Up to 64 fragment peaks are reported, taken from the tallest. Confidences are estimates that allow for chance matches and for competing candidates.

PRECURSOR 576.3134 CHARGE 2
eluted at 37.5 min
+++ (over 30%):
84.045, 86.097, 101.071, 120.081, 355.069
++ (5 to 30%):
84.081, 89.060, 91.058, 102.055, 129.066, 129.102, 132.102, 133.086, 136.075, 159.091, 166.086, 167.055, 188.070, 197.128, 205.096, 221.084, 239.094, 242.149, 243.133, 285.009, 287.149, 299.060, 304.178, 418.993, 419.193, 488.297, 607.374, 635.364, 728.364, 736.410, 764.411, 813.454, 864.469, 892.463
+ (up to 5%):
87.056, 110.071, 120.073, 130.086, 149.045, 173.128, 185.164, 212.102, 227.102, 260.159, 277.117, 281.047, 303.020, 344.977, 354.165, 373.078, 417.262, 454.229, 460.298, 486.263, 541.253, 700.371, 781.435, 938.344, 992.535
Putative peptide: FRIAFEQQL (confidence 99%)
Mods: none; Calculated mass: 1150.6135 Da; Share of listed intensity explained: 51%; Cleavages seen: 7 of 8; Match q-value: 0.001; Source protein: Coiled-coil domain-containing protein 125 (CCDC125, Q86Z20); Location: 326-334; Order taken from the database: F1-R2
Ions assigned: E-H2O immonium = 84.045 | L/I immonium = 86.097 | Q immonium = 101.071 | E immonium = 102.055 | F immonium = 120.081 | y1 = 132.102 | y2-H2O = 242.149 | y2-NH3 = 243.133 | y2 = 260.159 | b2-NH3 = 287.149 | b2 = 304.178 | b3 = 417.262 | b4 = 488.297 | a5 = 607.374 | b5 = 635.364 | a6 = 736.410 | b6 = 764.411 | a7 = 864.469 | b7 = 892.463

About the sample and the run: Origin (species): Homo sapiens. Experimental condition: material: kidney tumour tissue; clinical group: renal cell carcinoma; extract: HLA class I immunopeptides (W6/32 immunoprecipitation); fraction: 6. Enzyme: none (no digestion step). Spectra were acquired on Q Exactive HF.